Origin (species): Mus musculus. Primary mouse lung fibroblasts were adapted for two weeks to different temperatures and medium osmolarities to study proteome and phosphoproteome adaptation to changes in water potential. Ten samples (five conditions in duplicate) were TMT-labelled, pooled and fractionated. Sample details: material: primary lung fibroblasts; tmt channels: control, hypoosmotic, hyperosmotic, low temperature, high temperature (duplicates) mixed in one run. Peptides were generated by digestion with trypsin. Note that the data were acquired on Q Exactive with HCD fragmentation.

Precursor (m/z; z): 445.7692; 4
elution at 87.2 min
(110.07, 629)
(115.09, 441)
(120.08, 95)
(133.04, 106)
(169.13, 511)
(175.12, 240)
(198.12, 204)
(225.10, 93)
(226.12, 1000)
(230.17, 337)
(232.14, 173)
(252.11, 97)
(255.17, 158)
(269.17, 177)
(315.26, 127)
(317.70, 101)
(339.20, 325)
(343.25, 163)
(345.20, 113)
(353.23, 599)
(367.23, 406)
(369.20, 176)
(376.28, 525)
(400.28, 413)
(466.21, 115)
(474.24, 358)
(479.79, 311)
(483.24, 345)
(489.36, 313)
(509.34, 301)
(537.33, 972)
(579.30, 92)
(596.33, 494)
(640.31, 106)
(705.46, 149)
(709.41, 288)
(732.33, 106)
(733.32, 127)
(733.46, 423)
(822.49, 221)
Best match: [+229.1629]-IGHPVPQIILNHGR - 99%
Mods: a TMT 6/10/11-plex tag on the N-terminus | Elemental formula: C78[13C]4H135N24[15N]O19 | Calculated monoisotopic mass: 1779.0471 Da | Precursor error: +0.4 ppm | Bonds covered: 12 of 13 | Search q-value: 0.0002 | Protein: Glomulin (Glmn, Q8BZM1) | Location: 250-263 | Organism: Mus musculus | Precursor neutral mass: 1779.048 Da | Order taken from the database: P6-Q7
Labelled peaks: 226.12 PQ internal, 537.33 b3, 110.07 imm(H), 596.33 y5, 733.46 b5, 400.28 b2, 367.23 b5^2+, 483.24 y4, 230.17 cleaved tag, 339.20 PQI internal, 479.79 b7^2+, 509.34 a3, 709.41 y6, 175.12 y1, 822.49 y7, 198.12 PQ-CO internal, 269.17 b3^2+, 369.20 y3, 232.14 y2, 343.25 b1, 705.46 a5, 315.26 a1, 466.21 y4-NH3, 317.70 b4^2+, 252.11 NH internal, 579.30 y5-NH3